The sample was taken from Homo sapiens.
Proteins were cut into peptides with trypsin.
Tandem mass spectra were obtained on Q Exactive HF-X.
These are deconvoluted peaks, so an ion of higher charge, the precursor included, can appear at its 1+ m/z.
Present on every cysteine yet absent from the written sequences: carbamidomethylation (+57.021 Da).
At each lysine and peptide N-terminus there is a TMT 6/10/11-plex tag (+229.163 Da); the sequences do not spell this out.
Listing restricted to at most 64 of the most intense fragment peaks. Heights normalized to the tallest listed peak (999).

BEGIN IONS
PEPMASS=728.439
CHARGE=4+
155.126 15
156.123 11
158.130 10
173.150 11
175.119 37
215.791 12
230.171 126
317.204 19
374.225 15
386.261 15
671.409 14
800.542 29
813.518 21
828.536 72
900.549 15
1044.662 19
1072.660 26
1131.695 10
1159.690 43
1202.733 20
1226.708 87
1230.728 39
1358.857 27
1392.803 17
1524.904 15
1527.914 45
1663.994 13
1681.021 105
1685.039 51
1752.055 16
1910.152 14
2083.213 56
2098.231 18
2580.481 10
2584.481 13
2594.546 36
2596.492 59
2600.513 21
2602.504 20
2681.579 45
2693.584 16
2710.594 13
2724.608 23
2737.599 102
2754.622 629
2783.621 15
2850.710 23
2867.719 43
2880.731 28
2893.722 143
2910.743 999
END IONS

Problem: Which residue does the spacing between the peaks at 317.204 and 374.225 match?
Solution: For a gap of 57.021, the match is glycine (G), with residue mass 57.021.

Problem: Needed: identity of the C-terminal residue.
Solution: R (arginine).

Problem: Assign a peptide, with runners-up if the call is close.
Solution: SGPKPFSAPKPQTSPSPKR
Assignment confidence: 99%

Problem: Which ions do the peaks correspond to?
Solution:
| m/z | ion |
|---|---|
| 175.119 | y(1) |
| 230.171 | intact tag |
| 317.204 | b(1) |
| 374.225 | b(2) |
| 800.542 | a(4) |
| 813.518 | y(5) |
| 828.536 | b(4) |
| 900.549 | y(6) |
| 1044.662 | a(6) |
| 1072.660 | b(6) |
| 1131.695 | a(7) |
| 1159.690 | b(7) |
| 1202.733 | a(8) |
| 1226.708 | y(9) |
| 1230.728 | b(8) |
| 1663.994 | y(11)-NH3 |
| 1681.021 | y(11) |
| 1685.039 | b(10) |
| 1752.055 | y(12) |
| 1910.152 | b(12) |
| 2083.213 | y(15) |
| 2098.231 | b(14) |
| 2594.546 | y(18) |
| 2910.743 | precursor |

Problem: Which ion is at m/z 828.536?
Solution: m/z 828.536: b(4), the first 4 residues (SGPK), charge 1+.